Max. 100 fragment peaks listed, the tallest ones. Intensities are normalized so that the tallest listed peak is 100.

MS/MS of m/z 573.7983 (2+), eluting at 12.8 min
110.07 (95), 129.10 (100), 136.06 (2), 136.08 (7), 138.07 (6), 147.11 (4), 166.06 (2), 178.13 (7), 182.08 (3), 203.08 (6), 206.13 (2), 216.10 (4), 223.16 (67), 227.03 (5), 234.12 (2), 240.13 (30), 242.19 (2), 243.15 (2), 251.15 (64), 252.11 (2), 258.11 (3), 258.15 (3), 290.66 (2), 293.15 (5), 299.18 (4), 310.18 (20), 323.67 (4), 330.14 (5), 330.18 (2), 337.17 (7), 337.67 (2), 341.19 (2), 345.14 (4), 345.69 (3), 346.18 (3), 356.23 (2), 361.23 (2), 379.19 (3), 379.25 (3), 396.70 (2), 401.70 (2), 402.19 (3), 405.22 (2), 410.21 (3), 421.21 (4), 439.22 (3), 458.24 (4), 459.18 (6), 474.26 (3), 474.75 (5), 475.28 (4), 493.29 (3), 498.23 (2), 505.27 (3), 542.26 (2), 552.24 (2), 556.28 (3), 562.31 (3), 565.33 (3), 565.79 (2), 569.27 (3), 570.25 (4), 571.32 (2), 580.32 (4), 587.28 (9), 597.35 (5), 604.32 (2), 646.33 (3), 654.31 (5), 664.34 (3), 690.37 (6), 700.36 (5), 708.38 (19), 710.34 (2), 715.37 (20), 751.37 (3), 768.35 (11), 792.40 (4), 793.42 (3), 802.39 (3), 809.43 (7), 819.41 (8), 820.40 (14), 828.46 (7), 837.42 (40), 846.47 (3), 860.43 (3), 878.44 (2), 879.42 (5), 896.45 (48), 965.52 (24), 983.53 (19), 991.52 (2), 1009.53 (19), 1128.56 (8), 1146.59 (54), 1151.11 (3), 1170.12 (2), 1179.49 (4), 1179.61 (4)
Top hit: HLKNSQEKY (confidence 0.99)
Modified residues: none | Chemical formula: C50H79N15O16 | Calculated mass: 1145.5829 Da | Share of listed intensity explained: 68% | Backbone bonds with an ion: 8 of 8 | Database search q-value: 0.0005 | Protein: Dipeptidyl peptidase 1 (CTSC, P53634)
Fragment ions:
y1 182.08
y2 310.18
y3 439.22
y5 654.31
y6 768.35
y7 896.45
y8 1009.53
y8++ 505.27
b2 251.15
b3 379.25
b4 493.29
b5 580.32
b5++ 290.66
b6 708.38
b7 837.42
b8 965.52
y2-NH3 293.15
y3-H2O 421.21
y7-H2O 878.44
y7-NH3 879.42
y8-H2O 991.52
b3-H2O 361.23
b4-H2O 475.28
b5-H2O 562.31
b6-H2O 690.37
b6-H2O++ 345.69
b6-NH3++ 346.18
b7-H2O 819.41
b7-NH3 820.40
b7-H2O++ 410.21
b8-H2O++ 474.26
b8-NH3++ 474.75
a2 223.16
a7 809.43
parent 1146.59
internal SQ 216.10
internal EK-H2O 240.13
internal LK 242.19
internal KN 243.15
internal QE 258.11
internal EK 258.15
internal NSQ 330.14
internal KNS 330.18
internal SQE 345.14
internal LKN 356.23
internal KNSQ 458.24
internal NSQE 459.18
H immonium 110.07
Y immonium 136.08

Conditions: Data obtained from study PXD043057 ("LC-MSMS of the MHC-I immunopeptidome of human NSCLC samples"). The sample was sourced from Homo sapiens. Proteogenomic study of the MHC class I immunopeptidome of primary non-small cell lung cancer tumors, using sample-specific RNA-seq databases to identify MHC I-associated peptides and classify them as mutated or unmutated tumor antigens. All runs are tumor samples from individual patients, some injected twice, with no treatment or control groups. Sample preparation did not include digestion with a protease. Note that the instrument was orbitrap.